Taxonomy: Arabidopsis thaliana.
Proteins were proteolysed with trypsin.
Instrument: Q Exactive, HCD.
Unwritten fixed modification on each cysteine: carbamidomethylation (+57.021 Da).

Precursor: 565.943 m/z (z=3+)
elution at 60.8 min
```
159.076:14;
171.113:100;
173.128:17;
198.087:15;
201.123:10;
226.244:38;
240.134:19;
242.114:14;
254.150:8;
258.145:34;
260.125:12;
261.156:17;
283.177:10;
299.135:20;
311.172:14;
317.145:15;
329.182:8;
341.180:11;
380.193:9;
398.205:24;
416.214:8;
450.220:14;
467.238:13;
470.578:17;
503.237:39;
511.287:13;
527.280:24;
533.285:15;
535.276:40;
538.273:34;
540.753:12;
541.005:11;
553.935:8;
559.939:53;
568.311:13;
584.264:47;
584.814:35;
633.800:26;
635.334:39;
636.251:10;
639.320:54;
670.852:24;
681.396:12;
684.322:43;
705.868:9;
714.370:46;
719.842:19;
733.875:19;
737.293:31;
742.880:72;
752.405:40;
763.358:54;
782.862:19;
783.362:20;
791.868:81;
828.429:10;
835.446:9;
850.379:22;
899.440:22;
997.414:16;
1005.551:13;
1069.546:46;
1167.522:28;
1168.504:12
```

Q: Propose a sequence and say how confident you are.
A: LGSATVGLM(+15.99)ITAS(+79.97)HNK (confidence 0.99)

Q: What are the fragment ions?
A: 261.156 y2, 636.251 y5, 737.293 y6, 850.379 y7, 997.414 y8, 1167.522 y10, 584.264 y10++, 633.800 y11++, 684.322 y12++, 719.842 y13++, 763.358 y14++, 791.868 y15++, 171.113 b2, 258.145 b3, 329.182 b4, 467.238 y4-H3PO4, 538.273 y5-H3PO4, 639.320 y6-H3PO4, 752.405 y7-H3PO4, 899.440 y8-H3PO4, 450.220 y8-H3PO4++, 1069.546 y10-H3PO4, 535.276 y10-H3PO4++, 584.814 y11-H3PO4++, 635.334 y12-H3PO4++, 670.852 y13-H3PO4++, 714.370 y14-H3PO4++, 742.880 y15-H3PO4++, 782.862 y15-H2O++, 783.362 y15-NH3++, 240.134 b3-H2O, 311.172 b4-H2O, 511.287 b6-H2O, 568.311 b7-H2O, 681.396 b8-H2O, 828.429 b9-H2O, 533.285 precursor-H3PO4+++, 559.939 precursor-H2O+++, 159.076 int(SA), 173.128 int(TV-CO), 201.123 int(TV), 242.114 int(SAT-H2O), 260.125 int(SAT), 317.145 int(GSAT)

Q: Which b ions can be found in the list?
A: b2, b3 and b4.

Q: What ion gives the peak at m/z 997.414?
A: The signal at m/z 997.414 is annotated y8: the last 8 residues (MITASHNK), charge 1+.

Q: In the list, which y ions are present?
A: y2, y5, y6, y7, y8, y10, y11, y12, y13, y14 and y15.

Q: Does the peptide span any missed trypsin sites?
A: No missed cleavages.